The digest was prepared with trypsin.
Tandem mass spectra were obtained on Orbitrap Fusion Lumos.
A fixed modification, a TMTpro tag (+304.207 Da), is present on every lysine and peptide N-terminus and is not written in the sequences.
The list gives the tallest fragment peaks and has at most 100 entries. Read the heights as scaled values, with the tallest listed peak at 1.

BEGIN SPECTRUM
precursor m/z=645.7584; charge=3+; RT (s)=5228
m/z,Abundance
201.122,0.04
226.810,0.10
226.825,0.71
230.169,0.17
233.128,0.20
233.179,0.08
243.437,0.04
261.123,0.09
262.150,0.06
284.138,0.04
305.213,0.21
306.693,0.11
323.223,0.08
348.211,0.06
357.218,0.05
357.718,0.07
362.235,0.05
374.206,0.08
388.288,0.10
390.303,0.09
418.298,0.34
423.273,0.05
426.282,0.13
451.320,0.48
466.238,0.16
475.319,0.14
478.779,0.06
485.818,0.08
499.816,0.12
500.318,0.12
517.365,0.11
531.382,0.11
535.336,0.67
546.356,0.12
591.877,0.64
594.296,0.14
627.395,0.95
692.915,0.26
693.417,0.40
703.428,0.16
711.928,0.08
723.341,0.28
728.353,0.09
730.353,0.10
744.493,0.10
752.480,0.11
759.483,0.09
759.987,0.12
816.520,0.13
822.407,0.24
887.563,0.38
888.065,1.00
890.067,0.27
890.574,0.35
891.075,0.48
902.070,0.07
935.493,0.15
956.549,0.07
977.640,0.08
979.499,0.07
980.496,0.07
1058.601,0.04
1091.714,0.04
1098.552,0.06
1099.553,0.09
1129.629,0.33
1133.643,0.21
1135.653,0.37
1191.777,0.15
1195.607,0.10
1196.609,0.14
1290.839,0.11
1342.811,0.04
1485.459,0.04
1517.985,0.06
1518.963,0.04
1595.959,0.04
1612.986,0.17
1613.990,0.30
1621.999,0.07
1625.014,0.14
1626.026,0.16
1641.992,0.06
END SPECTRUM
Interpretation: LQVVTLLGSLRK (confidence 90%)
PTMs: only the fixed ones; Precursor error: -0.2 ppm; Precursor neutral mass: 1934.253 Da; Residues the ladder does not order: T5-L6, L7-R11
Fragment ions: 305.213 = whole tag, 390.303 = a1, 418.298 = b1, 451.320 = y1, 546.356 = b2, 744.493 = b4, 759.483 = y11^2+, 759.987 = y11^2+ isotope, 977.640 = y6, 1191.777 = y8, 1290.839 = y9